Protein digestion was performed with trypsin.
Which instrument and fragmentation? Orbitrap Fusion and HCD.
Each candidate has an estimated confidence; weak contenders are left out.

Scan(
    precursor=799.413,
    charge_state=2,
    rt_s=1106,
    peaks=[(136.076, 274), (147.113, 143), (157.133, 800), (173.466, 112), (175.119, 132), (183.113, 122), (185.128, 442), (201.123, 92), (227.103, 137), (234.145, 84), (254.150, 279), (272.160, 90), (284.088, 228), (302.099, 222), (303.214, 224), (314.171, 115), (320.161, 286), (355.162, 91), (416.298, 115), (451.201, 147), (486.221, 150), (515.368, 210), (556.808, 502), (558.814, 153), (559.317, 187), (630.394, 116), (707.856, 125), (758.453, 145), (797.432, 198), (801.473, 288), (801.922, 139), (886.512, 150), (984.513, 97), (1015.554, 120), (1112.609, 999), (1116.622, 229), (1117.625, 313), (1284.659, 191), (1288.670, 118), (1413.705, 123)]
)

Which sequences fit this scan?
ALEGDPEQQDVIRK [very strong]

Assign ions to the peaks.
147.113 -> y(1)+, 303.214 -> y(2)+, 416.298 -> y(3)+, 515.368 -> y(4)+, 630.394 -> y(5)+, 758.453 -> y(6)+, 886.512 -> y(7)+, 1015.554 -> y(8)+, 1112.609 -> y(9)+, 556.808 -> y(9)++, 1284.659 -> y(11)+, 1413.705 -> y(12)+, 185.128 -> b(2)+, 314.171 -> b(3)+, 486.221 -> b(5)+, 157.133 -> a(2)+, 227.103 -> int. PE, 284.088 -> int. EGD-H2O, 302.099 -> int. EGD, 355.162 -> int. PEQ

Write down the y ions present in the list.
y1, y2, y3, y4, y5, y6, y7, y8, y9, y11 and y12.

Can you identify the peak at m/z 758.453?
At m/z 758.453 the ion is y(6)+, which denotes the last 6 residues (QDVIRK), charge 1+.

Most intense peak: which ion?
m/z 1112.609 is identified as y(9)+, representing the last 9 residues (PEQQDVIRK), charge 1+.